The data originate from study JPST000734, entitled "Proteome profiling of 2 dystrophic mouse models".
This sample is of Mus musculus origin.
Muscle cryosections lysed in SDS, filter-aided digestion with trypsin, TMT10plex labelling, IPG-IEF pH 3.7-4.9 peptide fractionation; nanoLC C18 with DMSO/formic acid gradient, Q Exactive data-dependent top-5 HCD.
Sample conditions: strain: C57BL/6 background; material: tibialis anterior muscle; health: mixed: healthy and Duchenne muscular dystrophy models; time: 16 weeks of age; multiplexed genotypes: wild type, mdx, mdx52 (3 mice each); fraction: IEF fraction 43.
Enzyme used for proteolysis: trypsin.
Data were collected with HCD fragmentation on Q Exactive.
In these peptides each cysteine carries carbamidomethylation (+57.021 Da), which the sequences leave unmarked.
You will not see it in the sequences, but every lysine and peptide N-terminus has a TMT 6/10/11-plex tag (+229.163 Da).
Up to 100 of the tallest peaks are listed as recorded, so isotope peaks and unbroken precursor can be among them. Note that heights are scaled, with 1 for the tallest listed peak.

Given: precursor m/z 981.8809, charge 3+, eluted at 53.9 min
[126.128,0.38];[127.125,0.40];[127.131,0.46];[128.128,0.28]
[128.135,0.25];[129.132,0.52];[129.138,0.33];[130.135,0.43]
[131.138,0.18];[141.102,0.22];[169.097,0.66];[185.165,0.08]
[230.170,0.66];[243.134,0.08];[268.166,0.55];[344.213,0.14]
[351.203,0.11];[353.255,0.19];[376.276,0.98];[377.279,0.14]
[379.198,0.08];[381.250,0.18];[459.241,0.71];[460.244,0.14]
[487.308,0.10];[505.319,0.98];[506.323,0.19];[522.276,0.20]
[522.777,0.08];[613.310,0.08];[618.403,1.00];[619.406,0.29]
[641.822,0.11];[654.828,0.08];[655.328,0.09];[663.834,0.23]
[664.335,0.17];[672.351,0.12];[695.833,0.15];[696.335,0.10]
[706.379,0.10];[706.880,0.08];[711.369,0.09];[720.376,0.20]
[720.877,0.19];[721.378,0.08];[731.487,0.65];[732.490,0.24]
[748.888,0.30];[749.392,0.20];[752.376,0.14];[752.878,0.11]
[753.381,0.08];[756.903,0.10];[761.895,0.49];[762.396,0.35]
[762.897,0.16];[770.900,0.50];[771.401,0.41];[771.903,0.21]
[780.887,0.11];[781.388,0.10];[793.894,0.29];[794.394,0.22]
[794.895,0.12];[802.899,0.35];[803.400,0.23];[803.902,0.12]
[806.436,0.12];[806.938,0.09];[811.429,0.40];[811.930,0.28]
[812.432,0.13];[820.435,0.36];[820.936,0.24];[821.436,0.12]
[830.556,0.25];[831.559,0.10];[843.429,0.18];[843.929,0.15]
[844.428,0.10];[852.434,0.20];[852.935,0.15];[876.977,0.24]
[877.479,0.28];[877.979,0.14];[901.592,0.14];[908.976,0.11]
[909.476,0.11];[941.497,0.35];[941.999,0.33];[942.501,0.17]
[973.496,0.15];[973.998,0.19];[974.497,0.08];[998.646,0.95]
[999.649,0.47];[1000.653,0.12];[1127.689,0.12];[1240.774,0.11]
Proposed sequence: NDGGVRENM[Oxidation]ATLTVLEPAVIIEK - 99%
PTMs: oxidation on M9; Precursor mass error: +1.9 ppm; Bond coverage: 15 of 22; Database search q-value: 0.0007; Protein's organism: Mus musculus; Neutral mass: 2942.621 Da; Residues whose order the peaks leave open: G3-V5, R6-T11
What each peak is: 126.128 = tag reporter, 127.125 = tag reporter, 127.131 = tag reporter, 128.128 = tag reporter, 128.135 = tag reporter, 129.132 = tag reporter, 129.138 = tag reporter, 130.135 = tag reporter, 131.138 = tag reporter, 141.102 = int PA-CO, 169.097 = int PA, 230.170 = whole tag, 243.134 = int LE, 268.166 = int PAV, 344.213 = b1, 376.276 = y1, 377.279 = y1 isotope, 381.250 = int PAVI, 459.241 = b2, 460.244 = b2 isotope, 487.308 = y2-H2O, 505.319 = y2, 506.323 = y2 isotope, 618.403 = y3, 619.406 = y3 isotope, 655.328 = b5-NH3, 672.351 = b5, 695.833 = b11++, 696.335 = b11++ isotope, 731.487 = y4, 732.490 = y4 isotope, 752.376 = b12++, 752.878 = b12++ isotope, 753.381 = b12++ 2nd isotope, 793.894 = b13-H2O++, 794.394 = b13-H2O++ isotope, 794.895 = b13-H2O++ 2nd isotope, 802.899 = b13++, 803.400 = b13++ isotope, 803.902 = b13++ 2nd isotope, 811.429 = b6-NH3, 812.432 = b6-NH3 isotope, 830.556 = y5, 831.559 = y5 isotope, 843.429 = b14-H2O++, 843.929 = b14-H2O++ isotope, 844.428 = b14-H2O++ 2nd isotope, 852.434 = b14++, 852.935 = b14++ isotope, 901.592 = y6, 908.976 = b15++, 909.476 = b15++ isotope, 973.496 = b16++, 973.998 = b16++ isotope, 974.497 = b16++ 2nd isotope, 998.646 = y7, 999.649 = y7 isotope, 1000.653 = y7 2nd isotope, 1127.689 = y8, 1240.774 = y9